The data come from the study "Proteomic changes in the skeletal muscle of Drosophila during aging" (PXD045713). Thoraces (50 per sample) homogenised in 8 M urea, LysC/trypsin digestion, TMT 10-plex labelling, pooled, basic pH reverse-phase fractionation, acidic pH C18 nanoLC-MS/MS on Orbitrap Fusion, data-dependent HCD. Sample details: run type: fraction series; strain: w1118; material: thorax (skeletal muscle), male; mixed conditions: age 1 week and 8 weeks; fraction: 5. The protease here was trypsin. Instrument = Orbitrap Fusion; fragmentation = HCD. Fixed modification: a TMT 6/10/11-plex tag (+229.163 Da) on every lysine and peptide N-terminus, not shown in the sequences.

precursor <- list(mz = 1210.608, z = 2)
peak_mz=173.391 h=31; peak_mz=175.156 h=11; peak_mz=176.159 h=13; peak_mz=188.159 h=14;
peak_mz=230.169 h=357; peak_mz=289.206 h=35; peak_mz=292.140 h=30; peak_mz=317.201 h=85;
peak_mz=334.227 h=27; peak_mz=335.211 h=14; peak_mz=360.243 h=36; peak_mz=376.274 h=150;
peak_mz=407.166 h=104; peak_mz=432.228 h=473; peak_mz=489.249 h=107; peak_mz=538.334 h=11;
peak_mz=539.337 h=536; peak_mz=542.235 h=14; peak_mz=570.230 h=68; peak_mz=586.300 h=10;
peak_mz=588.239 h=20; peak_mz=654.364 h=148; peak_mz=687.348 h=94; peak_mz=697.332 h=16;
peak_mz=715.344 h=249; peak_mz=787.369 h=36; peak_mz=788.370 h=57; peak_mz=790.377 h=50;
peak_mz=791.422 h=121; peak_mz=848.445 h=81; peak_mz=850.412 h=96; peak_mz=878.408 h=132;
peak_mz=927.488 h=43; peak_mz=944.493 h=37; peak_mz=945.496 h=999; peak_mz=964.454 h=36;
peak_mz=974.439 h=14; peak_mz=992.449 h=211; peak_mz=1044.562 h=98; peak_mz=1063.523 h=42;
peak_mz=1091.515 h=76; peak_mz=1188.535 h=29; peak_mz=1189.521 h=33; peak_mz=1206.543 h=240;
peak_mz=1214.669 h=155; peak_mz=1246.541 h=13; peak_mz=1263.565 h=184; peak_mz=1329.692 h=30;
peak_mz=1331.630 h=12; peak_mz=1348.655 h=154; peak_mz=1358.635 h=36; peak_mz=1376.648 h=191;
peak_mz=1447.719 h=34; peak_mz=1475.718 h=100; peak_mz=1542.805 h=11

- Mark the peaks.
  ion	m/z
y6	945.496
y2	539.337
b2	432.228
intact tag	230.169
b5	715.344
b9	1206.543
b7	992.449
b11	1376.648
b10	1263.565
y9	1214.669
a11	1348.655
y1	376.274
y3	654.364
b6	878.408
y4	791.422
b3	489.249
int(PGHD)	407.166
b12	1475.718
y7	1044.562
a6	850.412
a5	687.348
b1	317.201
y5	848.445
b8	1091.515
int(PGHDY)	570.230
y6-H2O	927.488
a8	1063.523
a7	964.454
b11-H2O	1358.635
a1	289.206
a12	1447.719
b9-NH3	1189.521
y10	1329.692
int(PGH)	292.140
b9-H2O	1188.535
b5-H2O	697.332
b7-H2O	974.439
b10-NH3	1246.541
y12	1542.805
b4	586.300

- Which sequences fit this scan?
  SDGPEYNVDGLVPGHDYK
Conf.: confident, 99%

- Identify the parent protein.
  Bent, isoform F (bt, D1YSG0), residues 4537 to 4554.

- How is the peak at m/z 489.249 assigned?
  m/z 489.249: b3, the first 3 residues (SDG), charge 1+.

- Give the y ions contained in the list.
  y1, y2, y3, y4, y5, y6, y7, y9, y10 and y12.